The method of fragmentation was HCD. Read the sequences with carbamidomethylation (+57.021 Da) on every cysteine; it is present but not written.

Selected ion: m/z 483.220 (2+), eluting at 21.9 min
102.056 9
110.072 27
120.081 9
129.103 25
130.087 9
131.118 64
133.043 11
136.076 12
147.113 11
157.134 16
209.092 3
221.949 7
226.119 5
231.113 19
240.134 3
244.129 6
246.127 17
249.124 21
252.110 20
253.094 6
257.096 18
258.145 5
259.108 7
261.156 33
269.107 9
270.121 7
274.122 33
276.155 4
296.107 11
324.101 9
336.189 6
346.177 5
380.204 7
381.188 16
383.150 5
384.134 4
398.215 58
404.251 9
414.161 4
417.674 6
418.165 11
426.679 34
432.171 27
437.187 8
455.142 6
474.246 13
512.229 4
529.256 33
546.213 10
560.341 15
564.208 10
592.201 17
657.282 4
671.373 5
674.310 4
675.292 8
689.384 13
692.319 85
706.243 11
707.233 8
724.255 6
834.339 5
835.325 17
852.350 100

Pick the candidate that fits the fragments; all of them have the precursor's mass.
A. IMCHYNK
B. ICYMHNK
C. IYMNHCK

Option B. Count the b and y ions that match: 4 for A, 9 for B and 3 for C.

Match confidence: secure, 99%
Fragment assignments:
y6+	852.350
y5+	692.319
y3+	398.215
y6++	426.679
y2+	261.156
y4+	529.256
b2+	274.122
immonium H	110.072
YMH internal	432.171
y1-H2O+	129.103
HN internal	252.110
a2+	246.127
y6-NH3+	835.325
CYMH internal	592.201
y3-NH3+	381.188
immonium Y	136.076
immonium C(cam)	133.043
CY-CO internal	296.107
y1+	147.113
y6-NH3++	418.165
YMHN internal	546.213
CY internal	324.101
MH internal	269.107
y1-NH3+	130.087
b3+	437.187
y5-NH3+	675.292
y3-H2O+	380.204
y2-NH3+	244.129
CYM internal	455.142
MHN internal	383.150
y4-NH3+	512.229